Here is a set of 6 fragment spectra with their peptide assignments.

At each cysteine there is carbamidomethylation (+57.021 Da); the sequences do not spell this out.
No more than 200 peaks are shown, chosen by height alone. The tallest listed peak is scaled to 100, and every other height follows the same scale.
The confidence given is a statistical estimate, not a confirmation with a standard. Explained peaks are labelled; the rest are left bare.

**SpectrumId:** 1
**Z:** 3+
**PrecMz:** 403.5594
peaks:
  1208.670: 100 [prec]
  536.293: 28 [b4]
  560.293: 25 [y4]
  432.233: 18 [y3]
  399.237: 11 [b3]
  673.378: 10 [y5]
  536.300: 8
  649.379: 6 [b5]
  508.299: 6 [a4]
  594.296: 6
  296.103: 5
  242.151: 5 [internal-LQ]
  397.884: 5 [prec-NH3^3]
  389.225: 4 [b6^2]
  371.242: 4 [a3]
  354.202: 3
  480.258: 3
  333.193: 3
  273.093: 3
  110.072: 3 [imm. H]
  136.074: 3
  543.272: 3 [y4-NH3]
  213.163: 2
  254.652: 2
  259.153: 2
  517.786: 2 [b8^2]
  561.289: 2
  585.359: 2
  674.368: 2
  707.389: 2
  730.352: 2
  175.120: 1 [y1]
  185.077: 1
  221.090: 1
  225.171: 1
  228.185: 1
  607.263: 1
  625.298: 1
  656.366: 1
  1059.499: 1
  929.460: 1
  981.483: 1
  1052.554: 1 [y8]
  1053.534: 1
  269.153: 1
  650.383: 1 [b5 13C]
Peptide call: RLEHLQWAR
Confidence: 99%
Modifications: none
Precursor mass error: -0.9 ppm

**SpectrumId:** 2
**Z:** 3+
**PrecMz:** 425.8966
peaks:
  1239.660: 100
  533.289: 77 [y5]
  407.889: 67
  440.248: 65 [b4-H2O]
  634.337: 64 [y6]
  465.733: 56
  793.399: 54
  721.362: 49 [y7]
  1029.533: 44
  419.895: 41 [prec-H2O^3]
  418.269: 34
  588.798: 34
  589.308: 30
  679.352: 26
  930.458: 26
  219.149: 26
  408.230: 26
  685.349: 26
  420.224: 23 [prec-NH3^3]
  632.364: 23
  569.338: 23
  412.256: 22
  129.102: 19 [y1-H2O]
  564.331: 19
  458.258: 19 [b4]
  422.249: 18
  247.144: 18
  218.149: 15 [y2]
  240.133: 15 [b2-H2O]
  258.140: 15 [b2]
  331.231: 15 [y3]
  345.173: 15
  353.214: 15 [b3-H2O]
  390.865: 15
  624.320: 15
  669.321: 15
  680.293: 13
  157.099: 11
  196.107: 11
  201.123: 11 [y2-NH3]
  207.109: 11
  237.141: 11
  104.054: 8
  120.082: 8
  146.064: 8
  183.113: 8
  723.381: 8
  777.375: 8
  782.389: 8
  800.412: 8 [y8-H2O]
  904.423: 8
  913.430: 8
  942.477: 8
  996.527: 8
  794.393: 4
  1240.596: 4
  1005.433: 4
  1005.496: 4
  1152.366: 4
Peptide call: EKISPSTDSLAK
Confidence: 99%
Modifications: none
Precursor mass error: -3.0 ppm

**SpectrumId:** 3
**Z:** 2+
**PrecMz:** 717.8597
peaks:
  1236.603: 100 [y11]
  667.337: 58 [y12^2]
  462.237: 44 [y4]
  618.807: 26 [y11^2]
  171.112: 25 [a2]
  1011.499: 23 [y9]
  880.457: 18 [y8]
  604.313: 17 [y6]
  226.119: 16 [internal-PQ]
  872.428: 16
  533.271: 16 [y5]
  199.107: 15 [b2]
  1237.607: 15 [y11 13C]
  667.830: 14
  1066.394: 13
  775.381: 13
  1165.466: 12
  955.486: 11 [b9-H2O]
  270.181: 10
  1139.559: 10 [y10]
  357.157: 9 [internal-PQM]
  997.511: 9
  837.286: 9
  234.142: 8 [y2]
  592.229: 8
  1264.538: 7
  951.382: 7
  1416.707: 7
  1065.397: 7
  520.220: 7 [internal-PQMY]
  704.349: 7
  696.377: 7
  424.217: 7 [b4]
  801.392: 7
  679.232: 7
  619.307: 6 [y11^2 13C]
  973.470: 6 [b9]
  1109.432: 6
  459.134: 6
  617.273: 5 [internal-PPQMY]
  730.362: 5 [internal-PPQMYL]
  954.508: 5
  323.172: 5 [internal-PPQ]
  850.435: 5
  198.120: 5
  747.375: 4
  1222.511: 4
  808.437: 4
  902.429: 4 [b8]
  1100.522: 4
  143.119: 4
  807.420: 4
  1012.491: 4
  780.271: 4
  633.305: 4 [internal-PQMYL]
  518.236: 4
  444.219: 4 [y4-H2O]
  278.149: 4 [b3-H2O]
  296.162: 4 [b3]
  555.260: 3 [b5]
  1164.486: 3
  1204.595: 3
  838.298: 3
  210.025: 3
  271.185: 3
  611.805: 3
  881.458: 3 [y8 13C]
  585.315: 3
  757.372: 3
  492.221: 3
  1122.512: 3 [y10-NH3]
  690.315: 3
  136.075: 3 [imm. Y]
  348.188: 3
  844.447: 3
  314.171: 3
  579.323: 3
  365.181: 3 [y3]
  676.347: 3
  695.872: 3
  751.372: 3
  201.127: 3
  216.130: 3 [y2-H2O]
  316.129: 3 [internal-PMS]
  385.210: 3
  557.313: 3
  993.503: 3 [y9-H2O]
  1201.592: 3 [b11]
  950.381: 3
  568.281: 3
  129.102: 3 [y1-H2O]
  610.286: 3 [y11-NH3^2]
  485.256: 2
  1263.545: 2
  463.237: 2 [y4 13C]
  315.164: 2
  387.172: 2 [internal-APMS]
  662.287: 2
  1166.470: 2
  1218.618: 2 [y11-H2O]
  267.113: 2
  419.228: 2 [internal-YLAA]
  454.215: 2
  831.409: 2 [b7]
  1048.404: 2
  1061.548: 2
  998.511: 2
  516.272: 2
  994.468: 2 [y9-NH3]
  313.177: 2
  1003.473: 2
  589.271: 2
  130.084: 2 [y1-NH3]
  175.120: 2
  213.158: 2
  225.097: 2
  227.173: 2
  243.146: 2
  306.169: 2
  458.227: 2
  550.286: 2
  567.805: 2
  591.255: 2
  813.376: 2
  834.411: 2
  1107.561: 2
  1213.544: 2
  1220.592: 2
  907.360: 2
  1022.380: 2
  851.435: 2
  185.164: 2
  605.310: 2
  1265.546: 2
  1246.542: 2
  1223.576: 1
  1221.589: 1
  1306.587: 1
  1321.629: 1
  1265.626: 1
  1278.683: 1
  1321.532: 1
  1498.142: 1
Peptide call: TPPQMYLAAPMSK
Confidence: 99%
Modifications: none
Precursor mass error: +0.1 ppm

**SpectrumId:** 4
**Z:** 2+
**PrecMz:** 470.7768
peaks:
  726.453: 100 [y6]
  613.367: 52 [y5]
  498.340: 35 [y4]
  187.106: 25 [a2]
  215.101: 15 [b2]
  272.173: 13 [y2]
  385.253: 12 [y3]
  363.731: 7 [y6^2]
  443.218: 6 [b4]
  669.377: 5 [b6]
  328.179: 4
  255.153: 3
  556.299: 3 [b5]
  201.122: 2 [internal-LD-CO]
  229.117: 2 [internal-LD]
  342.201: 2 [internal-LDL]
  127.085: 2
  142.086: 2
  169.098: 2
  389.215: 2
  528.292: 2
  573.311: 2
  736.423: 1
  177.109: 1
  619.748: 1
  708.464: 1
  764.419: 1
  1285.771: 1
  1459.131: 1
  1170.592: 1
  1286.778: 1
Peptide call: DVLDLLPR
Confidence: 99%
Modifications: none
Precursor mass error: +0.1 ppm

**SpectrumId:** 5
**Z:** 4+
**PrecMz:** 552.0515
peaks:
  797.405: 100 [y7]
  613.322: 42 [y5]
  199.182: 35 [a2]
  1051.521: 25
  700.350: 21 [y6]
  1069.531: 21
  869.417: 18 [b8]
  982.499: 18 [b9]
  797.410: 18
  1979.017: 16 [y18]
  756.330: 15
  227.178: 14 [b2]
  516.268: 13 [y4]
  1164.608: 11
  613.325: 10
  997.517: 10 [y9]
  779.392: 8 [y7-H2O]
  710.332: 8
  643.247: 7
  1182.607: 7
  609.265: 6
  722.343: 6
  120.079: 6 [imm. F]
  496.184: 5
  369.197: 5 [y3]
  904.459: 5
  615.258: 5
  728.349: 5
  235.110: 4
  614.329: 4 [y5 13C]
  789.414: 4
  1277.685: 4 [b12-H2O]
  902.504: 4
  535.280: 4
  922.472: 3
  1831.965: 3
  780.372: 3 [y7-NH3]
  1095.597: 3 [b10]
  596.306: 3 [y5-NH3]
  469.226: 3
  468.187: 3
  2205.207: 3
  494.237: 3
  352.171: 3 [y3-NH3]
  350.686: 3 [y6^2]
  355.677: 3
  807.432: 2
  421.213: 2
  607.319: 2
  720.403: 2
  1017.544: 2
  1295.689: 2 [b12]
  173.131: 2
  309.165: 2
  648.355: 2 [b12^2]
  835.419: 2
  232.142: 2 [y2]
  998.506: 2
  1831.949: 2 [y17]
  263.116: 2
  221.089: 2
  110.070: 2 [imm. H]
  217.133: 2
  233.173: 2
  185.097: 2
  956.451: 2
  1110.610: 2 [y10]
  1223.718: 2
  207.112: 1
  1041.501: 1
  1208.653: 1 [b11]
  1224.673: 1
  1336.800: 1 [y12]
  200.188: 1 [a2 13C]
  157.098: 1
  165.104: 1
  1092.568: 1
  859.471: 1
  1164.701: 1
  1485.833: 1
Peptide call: LLFDGDAHILISIPSPFHGR
Confidence: 99%
Modifications: none
Precursor mass error: +1.2 ppm

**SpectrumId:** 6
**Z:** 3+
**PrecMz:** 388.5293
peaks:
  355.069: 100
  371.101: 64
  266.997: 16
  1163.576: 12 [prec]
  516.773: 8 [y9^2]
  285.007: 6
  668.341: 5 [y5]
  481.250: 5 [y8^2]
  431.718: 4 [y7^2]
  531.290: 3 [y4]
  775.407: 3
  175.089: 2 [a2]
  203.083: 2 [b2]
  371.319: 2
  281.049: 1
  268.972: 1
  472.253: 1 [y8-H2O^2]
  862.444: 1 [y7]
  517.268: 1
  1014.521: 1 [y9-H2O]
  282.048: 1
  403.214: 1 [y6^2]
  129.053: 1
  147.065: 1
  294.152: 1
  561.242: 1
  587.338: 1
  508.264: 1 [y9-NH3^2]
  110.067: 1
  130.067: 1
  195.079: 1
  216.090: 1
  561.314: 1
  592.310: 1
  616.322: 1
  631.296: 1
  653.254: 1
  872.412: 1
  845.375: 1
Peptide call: MAVGHHLQDR
Confidence: 90%
Modifications: none
Precursor mass error: -0.4 ppm

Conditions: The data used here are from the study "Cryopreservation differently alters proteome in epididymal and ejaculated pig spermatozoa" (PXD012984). The sample material stems from Sus scrofa domesticus. The study compares the proteome of fresh and frozen-thawed boar spermatozoa taken from the cauda epididymis and from the ejaculate of the same boars, which differ in how well they survive freezing. Four sperm sources (fresh and frozen-thawed, epididymal and ejaculated) were quantified by SWATH with three technical replicates each. Sperm pellets extracted in urea/thiourea/CHAPS buffer, cleaned by 1D SDS-PAGE, in-gel trypsin digestion; nanoLC C18 180 min gradient on TripleTOF 5600, data-dependent acquisition for the spectral library and SWATH for quantification. The sample: material: spermatozoa. Protease for the digest: trypsin. Instrument for these spectra: TripleTOF 5600.